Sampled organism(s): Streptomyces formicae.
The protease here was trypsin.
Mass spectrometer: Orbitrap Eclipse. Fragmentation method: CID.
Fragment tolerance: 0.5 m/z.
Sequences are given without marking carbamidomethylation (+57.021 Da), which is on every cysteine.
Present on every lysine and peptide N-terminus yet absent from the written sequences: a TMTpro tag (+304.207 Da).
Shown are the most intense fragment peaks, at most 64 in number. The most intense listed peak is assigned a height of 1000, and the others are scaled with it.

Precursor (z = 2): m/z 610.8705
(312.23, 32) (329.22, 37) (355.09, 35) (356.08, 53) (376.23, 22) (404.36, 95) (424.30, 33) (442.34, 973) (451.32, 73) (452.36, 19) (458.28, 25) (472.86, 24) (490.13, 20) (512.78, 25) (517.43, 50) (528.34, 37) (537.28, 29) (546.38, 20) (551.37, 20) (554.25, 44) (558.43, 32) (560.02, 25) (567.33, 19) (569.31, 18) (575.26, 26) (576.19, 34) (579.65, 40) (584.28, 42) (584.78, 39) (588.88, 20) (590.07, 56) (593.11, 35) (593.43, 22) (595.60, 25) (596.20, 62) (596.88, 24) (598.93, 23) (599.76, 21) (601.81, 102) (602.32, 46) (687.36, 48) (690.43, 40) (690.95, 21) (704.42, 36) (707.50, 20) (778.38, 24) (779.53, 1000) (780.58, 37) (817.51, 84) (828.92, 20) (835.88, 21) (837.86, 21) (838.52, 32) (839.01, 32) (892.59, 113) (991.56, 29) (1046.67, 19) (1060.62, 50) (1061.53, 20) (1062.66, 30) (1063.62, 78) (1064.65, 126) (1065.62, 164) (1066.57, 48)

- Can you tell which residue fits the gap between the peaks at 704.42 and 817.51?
  Observed difference: 113.09. Matching residue: leucine or isoleucine (L/I). Residue mass: 113.08.

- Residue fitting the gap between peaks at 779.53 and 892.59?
  With a residue mass of 113.08, leucine or isoleucine (L/I) matches the gap of 113.06.

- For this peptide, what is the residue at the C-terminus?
  R = arginine.

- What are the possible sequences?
  VIFDLPGR [0.95]

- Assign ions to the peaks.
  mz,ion
312.23,y3-NH3
329.22,y3
404.36,b1
424.30,y4-H2O
442.34,y4
517.43,b2
601.81,prec-H2O(2+)
687.36,y6-NH3
704.42,y6
779.53,b4
780.58,b4 13C
817.51,y7
892.59,b5
1046.67,b7

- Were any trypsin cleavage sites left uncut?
  It has none.

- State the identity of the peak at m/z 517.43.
  The annotation at m/z 517.43 is b2, which stands for the first 2 residues (VI), charge 1+.